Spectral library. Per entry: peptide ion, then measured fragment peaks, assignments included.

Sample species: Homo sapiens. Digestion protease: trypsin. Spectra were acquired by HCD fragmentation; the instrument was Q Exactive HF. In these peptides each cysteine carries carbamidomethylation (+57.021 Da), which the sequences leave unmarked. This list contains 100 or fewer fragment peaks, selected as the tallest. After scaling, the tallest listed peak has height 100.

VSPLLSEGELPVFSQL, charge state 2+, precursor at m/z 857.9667
120.081 : 100.0 = Imm-F;
129.102 : 21.9;
136.076 : 14.0;
143.119 : 6.0;
147.112 : 6.1;
159.093 : 7.2;
169.134 : 14.9;
171.113 : 6.8;
173.129 : 12.6;
175.119 : 6.7;
181.061 : 8.3;
183.149 : 14.0;
187.109 : 7.5 = b2;
191.532 : 5.5;
197.129 : 26.5;
199.181 : 21.4;
201.124 : 11.8;
207.113 : 6.3;
211.145 : 32.6;
214.636 : 6.7;
216.098 : 39.3;
227.175 : 21.8;
229.117 : 6.0;
235.108 : 15.7;
242.151 : 31.7 = y2-H2O;
243.133 : 33.3 = y2-NH3;
260.162 : 21.8 = y2;
266.151 : 8.4 = b3-H2O;
296.197 : 13.4 = internal LLS-H2O;
298.175 : 13.5 = internal SPL;
300.156 : 6.6 = internal GEL;
303.377 : 10.2;
314.209 : 8.0 = internal LLS;
324.229 : 19.8 = internal PLL;
330.167 : 17.2 = y3-NH3;
344.198 : 20.3 = internal PVF;
345.158 : 13.5 = internal FSQ-H2O;
347.195 : 13.6 = y3;
363.170 : 7.0 = internal FSQ;
397.248 : 14.8 = b4;
411.260 : 18.7 = internal SPLL;
413.217 : 8.5;
431.232 : 11.6 = internal PVFS;
477.243 : 6.2 = y4-NH3;
494.261 : 11.6 = y4;
510.328 : 19.0 = b5;
522.293 : 9.0;
540.298 : 7.0;
541.281 : 12.1;
559.277 : 8.3;
643.342 : 7.3;
654.350 : 6.8;
672.368 : 14.7 = y6-H2O;
674.360 : 9.0;
690.388 : 54.2 = y6;
691.382 : 18.0;
708.374 : 11.4;
712.362 : 7.1;
713.348 : 7.8;
726.373 : 20.3;
773.464 : 11.1;
794.422 : 11.6;
803.462 : 7.3 = y7;
813.405 : 14.4;
821.432 : 9.5;
839.450 : 25.6;
862.908 : 6.8;
894.453 : 7.3 = b9-H2O;
895.449 : 10.1;
902.506 : 10.0;
912.465 : 26.9 = b9;
926.483 : 12.6;
1001.518 : 8.7;
1015.594 : 8.6;
1025.558 : 34.4 = b10;
1026.547 : 15.8;
1086.564 : 7.6;
1130.626 : 8.6;
1142.546 : 8.1;
1221.655 : 12.8 = b12;
1288.699 : 20.5;
1332.703 : 9.5;
1488.825 : 12.2;
1489.804 : 6.8
Certainty: confident